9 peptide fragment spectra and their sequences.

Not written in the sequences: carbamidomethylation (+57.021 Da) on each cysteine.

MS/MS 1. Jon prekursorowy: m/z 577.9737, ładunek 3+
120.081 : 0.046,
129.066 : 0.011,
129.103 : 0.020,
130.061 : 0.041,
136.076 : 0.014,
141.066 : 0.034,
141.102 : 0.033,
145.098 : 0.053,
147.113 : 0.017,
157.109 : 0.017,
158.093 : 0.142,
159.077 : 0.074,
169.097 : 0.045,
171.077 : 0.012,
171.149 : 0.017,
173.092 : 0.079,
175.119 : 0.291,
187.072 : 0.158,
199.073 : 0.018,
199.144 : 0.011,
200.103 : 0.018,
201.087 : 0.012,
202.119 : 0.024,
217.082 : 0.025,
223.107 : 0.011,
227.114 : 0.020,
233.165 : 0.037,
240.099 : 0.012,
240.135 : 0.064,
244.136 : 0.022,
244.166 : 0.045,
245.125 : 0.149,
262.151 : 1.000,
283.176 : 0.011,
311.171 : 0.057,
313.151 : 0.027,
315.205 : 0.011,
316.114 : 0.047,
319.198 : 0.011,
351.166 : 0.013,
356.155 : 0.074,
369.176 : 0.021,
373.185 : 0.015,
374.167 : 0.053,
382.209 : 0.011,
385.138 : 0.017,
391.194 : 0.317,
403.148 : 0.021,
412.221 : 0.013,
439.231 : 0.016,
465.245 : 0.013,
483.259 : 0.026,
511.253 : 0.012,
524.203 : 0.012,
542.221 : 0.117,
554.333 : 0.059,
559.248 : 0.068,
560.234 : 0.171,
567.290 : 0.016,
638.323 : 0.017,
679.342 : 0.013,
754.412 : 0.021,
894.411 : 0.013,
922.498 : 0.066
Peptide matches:
  TAAPAAAQQPAAEPAAAPK | 0.90
Organism: Sordaria macrospora
Fragment matches: 147.113 = y1 +K, 244.166 = y2 +P, 315.205 = y3 +A, 554.333 = y6 +PAA, 754.412 = y8 +AE, 922.498 = y10 +PA, 173.092 = b2 +TA, 412.221 = b5 +APA, 483.259 = b6 +A, 129.103 = y1-H2O, 465.245 = b6-H2O, 145.098 = a2

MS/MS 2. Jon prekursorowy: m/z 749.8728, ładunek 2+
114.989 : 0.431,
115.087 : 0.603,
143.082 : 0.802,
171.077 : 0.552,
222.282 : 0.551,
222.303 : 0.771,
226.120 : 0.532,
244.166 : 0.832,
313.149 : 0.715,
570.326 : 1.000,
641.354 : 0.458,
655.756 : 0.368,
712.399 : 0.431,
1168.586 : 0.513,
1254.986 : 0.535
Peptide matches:
  AATSPTEEAAPTQPK | 0.90
Organism: Sordaria macrospora
Fragment matches: 244.166 = y2 +PK, 570.326 = y5 +PTQ, 712.399 = y7 +AA, 1168.586 = y11, 143.082 = b2 +AA, 226.120 = b3-H2O, 313.149 = b4-H2O, 115.087 = a2

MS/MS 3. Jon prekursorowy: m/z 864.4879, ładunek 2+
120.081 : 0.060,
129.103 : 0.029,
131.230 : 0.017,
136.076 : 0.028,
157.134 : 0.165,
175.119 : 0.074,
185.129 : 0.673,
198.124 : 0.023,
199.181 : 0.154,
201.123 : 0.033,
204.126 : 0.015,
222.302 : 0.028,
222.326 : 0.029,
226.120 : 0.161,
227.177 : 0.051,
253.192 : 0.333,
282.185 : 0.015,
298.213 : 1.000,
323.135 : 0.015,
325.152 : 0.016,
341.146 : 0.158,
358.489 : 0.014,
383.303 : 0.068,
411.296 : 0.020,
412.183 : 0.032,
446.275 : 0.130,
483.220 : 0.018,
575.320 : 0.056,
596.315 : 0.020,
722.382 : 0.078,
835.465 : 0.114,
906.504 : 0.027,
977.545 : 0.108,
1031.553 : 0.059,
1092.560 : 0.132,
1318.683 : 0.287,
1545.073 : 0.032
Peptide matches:
  LAIIPQDAALFEGTIR | 0.99
Organism: Sordaria macrospora
Fragment matches: 175.119 = y1 +R, 446.275 = y4 +GTI, 575.320 = y5 +E, 722.382 = y6 +F, 835.465 = y7 +L, 906.504 = y8 +A, 977.545 = y9 +A, 1092.560 = y10 +D, 185.129 = b2 +LA, 298.213 = b3 +I, 411.296 = b4 +I, 157.134 = a2, 383.303 = a4, 198.124 = int. PQ-CO, 199.181 = int. II-CO, 226.120 = int. PQ, 227.177 = int. II, 341.146 = int. PQD, 412.183 = int. PQDA, 483.220 = int. PQDAA, 120.081 = imm F

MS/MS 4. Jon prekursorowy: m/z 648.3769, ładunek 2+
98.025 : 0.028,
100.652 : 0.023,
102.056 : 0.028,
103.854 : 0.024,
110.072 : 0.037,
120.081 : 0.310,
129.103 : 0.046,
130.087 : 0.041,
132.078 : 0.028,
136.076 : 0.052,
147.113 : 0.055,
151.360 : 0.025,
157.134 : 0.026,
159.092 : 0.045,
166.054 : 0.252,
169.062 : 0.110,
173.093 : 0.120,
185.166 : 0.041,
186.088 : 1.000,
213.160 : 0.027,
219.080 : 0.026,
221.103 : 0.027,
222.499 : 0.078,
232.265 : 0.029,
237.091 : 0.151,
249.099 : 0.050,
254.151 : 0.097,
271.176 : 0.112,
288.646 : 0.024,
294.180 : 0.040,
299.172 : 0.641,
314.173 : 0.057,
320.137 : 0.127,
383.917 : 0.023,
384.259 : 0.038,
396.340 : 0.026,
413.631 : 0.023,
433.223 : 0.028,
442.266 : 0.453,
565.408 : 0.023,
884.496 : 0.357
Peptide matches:
  ANLIPTLMPPTK | 0.90
Organism: Sordaria macrospora
Fragment matches: 147.113 = y1 +K, 442.266 = y4 +PPT, 884.496 = y8, 186.088 = b2 +AN, 299.172 = b3 +L, 129.103 = y1-H2O, 130.087 = y1-NH3, 169.062 = b2-NH3, 271.176 = a3

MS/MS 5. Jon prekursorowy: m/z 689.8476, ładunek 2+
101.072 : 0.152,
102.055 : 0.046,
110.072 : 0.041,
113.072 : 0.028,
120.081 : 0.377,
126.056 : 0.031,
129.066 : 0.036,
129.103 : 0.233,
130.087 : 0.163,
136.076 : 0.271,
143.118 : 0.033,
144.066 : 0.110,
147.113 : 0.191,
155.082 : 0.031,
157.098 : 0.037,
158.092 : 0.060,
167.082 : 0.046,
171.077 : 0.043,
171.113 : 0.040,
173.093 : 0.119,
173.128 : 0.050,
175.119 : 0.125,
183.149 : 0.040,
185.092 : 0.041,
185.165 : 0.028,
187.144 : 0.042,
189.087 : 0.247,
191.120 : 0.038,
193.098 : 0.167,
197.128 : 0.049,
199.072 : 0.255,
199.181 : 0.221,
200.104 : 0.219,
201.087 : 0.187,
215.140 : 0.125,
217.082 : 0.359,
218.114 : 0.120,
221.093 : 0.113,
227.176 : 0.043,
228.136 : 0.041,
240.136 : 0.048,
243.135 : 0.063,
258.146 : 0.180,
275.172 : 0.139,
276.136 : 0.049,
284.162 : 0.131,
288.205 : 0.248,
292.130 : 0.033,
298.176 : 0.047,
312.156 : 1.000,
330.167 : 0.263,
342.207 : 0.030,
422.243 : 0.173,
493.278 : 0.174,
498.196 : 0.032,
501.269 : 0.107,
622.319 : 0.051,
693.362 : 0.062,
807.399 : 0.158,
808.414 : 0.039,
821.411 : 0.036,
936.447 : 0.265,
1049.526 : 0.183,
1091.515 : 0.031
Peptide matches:
  DTLIENAEAFQK | 0.99
Organism: Sordaria macrospora
Fragment matches: 147.113 = y1 +K, 275.172 = y2 +Q, 422.243 = y3 +F, 493.278 = y4 +A, 622.319 = y5 +E, 693.362 = y6 +A, 807.399 = y7 +N, 936.447 = y8 +E, 1049.526 = y9 +I, 217.082 = b2 +DT, 330.167 = b3 +L, 129.103 = y1-H2O, 130.087 = y1-NH3, 258.146 = y2-NH3, 199.072 = b2-H2O, 312.156 = b3-H2O, 189.087 = a2, 173.093 = int. AE-CO, 187.144 = int. TL-CO, 197.128 = int. TL-H2O, 199.181 = int. LI-CO, 201.087 = int. AE, 215.140 = int. TL, 227.176 = int. LI, 243.135 = int. IE, 276.136 = int. FQ, 101.072 = imm Q, 102.055 = imm E, 120.081 = imm F

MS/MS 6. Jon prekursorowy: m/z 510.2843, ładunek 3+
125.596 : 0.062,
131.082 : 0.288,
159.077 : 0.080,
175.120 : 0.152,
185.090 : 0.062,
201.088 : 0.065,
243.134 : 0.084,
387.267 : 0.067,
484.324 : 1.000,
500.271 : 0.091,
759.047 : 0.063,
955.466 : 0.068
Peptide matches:
  SAIEVLAETMPVLR | 0.90
Organism: Sordaria macrospora
Fragment matches: 175.120 = y1 +R, 484.324 = y4 +PVL, 159.077 = b2 +SA, 500.271 = b5 +IEV, 131.082 = a2, 201.088 = int. AE, 243.134 = int. IE

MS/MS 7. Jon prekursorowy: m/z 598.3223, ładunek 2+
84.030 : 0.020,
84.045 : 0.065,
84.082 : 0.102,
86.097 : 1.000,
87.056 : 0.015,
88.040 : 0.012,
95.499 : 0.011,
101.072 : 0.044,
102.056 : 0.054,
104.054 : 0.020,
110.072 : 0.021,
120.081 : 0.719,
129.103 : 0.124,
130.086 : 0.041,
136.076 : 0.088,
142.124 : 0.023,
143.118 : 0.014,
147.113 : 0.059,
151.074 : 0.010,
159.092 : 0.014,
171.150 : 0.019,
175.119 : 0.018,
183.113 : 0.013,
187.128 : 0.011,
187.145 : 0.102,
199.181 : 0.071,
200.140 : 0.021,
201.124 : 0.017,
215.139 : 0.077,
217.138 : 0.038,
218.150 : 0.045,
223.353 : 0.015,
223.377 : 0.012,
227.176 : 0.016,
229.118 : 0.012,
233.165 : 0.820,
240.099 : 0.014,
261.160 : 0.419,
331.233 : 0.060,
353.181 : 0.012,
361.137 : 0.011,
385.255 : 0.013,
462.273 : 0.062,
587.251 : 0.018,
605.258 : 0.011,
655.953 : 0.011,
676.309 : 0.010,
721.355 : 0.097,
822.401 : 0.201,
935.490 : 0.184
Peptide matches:
  FIITGSDMLAK | 0.99
Organism: Sordaria macrospora
Fragment matches: 147.113 = y1 +K, 218.150 = y2 +A, 331.233 = y3 +L, 462.273 = y4 +M, 721.355 = y7 +GSD, 822.401 = y8 +T, 935.490 = y9 +I, 261.160 = b2 +FI, 129.103 = y1-H2O, 130.086 = y1-NH3, 200.140 = y2-H2O, 201.124 = y2-NH3, 233.165 = a2, 187.145 = int. IT-CO, 199.181 = int. II-CO, 215.139 = int. IT, 227.176 = int. II, 361.137 = int. TGSD, 84.082 = imm K-NH3, 86.097 = imm L/I, 88.040 = imm D, 104.054 = imm M, 120.081 = imm F

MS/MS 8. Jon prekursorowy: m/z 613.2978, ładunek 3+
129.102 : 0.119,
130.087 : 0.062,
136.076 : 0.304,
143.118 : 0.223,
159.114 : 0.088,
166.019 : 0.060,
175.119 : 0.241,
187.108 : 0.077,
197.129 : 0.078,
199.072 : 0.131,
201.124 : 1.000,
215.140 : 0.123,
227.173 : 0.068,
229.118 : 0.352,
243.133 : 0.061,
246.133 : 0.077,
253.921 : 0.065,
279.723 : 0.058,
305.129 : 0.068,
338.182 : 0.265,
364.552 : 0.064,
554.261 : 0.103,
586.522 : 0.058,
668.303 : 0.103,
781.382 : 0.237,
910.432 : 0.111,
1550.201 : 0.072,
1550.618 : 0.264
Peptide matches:
  DLIDTEAGIELNSEYR | 0.90
Organism: Sordaria macrospora
Fragment matches: 175.119 = y1 +R, 338.182 = y2 +Y, 554.261 = y4 +SE, 668.303 = y5 +N, 781.382 = y6 +L, 910.432 = y7 +E, 229.118 = b2 +DL, 201.124 = a2, 215.140 = int. IE-CO, 227.173 = int. LI, 243.133 = int. IE, 136.076 = imm Y

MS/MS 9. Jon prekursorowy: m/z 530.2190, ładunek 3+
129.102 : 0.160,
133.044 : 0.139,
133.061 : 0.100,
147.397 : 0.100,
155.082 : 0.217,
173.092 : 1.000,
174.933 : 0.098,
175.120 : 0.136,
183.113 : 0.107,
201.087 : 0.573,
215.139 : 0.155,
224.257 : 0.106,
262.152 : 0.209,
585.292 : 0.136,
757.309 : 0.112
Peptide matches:
  AELEDCNGDWHSR | 0.90
Organism: Sordaria macrospora
Fragment matches: 175.120 = y1 +R, 262.152 = y2 +S, 585.292 = y4 +WH, 201.087 = b2 +AE, 173.092 = a2, 133.044 = imm C(cam)

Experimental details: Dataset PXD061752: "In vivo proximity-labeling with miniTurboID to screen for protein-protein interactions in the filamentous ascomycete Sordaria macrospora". The material is from Sordaria macrospora. Proximity labeling (BioID) with a smaller miniTurboID biotin ligase was tested in the filamentous fungus Sordaria macrospora, using the STRIPAK interactor SCI1 as bait. Strains expressing SCI1-TurboID, SCI1-miniTurboID (complementing a sci1 deletion) or free TurboID (control) were grown in three biological replicates, and biotinylated proteins were enriched and identified by label-free LC-MS. Enzyme: trypsin. Analysis was carried out on Q Exactive HF. The software merged each recognised isotope cluster into one peak at charge 1.